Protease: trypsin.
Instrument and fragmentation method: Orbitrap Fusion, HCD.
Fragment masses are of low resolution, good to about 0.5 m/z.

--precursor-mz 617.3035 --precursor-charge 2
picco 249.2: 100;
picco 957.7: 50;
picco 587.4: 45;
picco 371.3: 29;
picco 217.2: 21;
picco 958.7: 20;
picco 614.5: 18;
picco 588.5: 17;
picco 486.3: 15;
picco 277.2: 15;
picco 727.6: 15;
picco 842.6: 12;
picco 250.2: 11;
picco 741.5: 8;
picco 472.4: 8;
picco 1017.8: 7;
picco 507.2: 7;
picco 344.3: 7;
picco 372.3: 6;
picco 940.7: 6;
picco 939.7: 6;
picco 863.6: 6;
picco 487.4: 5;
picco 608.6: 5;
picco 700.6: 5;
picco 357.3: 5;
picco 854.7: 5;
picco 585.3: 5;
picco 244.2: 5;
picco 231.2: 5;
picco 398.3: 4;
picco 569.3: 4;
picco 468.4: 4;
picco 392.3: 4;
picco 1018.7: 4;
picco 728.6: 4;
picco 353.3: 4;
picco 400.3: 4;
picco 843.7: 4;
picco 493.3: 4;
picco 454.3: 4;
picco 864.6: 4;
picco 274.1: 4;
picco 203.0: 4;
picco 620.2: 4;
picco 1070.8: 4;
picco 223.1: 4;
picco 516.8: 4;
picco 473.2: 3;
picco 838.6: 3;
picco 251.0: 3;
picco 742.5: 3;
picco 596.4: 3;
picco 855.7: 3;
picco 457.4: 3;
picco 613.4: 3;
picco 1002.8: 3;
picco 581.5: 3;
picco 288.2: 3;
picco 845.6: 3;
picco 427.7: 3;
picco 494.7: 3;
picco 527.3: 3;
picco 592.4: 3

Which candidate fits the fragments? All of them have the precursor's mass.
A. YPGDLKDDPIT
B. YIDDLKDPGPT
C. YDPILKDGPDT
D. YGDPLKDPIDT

B, peptide YIDDLKDPGPT. Compare the matched b and y ions: 3 for A, 15 for B, 2 for C and 3 for D.

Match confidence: 99%
Annotated peaks: 217.2 -> y(2); 371.3 -> y(4); 486.3 -> y(5); 614.5 -> y(6); 727.6 -> y(7); 842.6 -> y(8); 957.7 -> y(9); 277.2 -> b(2); 392.3 -> b(3); 863.6 -> b(7); 1017.8 -> b(9); 353.3 -> y(4)-H2O; 468.4 -> y(5)-H2O; 596.4 -> y(6)-H2O; 845.6 -> b(7)-H2O; 249.2 -> a(2); 592.4 -> a(5); 372.3 -> y(4) isotope; 487.4 -> y(5) isotope; 728.6 -> y(7) isotope; 843.7 -> y(8) isotope; 864.6 -> b(7) isotope; 958.7 -> y(9) isotope; 1018.7 -> b(9) isotope